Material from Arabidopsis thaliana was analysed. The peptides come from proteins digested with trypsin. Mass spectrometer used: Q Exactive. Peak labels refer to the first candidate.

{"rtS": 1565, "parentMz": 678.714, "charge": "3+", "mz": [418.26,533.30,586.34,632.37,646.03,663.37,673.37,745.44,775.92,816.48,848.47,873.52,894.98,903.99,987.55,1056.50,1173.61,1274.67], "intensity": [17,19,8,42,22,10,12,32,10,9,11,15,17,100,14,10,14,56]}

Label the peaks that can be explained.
{"418.26": "y4", "533.30": "y5", "632.37": "b6", "745.44": "y7", "816.48": "y8", "873.52": "y9", "894.98": "y18-18^2", "903.99": "y18^2", "987.55": "y10", "1173.61": "y12", "1274.67": "y13"}

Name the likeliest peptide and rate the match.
{"VKGTVFKTDANGALVDISAK": "secure"}

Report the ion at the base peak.
The identity of the m/z 903.99 peak is y18^2: the last 18 residues (GTVFKTDANGALVDISAK), charge 2+.